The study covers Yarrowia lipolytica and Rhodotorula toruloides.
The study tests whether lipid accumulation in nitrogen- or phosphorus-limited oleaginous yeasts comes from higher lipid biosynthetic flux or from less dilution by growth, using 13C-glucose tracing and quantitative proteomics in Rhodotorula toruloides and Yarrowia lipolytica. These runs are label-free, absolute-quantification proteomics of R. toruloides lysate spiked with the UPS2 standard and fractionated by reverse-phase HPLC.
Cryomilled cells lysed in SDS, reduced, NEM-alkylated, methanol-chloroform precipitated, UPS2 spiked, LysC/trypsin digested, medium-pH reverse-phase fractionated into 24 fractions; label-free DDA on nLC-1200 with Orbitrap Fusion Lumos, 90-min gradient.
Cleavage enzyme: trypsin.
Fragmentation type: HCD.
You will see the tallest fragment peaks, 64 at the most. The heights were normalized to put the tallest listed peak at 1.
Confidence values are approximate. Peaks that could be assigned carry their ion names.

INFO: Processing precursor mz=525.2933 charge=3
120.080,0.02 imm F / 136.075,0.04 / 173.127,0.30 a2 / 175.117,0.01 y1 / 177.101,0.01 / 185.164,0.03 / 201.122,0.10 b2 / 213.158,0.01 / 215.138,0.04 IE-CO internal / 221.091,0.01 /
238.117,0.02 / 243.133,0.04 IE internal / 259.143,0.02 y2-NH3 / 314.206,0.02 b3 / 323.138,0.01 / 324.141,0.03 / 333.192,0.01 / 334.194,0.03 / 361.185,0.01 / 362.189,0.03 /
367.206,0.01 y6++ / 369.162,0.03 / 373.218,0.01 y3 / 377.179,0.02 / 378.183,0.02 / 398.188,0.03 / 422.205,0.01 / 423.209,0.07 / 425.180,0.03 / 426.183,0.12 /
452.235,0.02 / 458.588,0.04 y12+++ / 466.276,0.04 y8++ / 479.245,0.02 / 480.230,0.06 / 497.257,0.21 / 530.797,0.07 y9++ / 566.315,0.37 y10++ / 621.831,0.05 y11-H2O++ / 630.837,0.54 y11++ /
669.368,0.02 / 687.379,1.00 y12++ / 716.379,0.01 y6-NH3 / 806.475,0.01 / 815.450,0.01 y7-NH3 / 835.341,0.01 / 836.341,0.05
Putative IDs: {"SIIEAEVVGFRPTR": "99%"}
Elemental formula: C70H116N20O21
Precursor mass error: -2.7 ppm
Share of listed intensity explained: 73%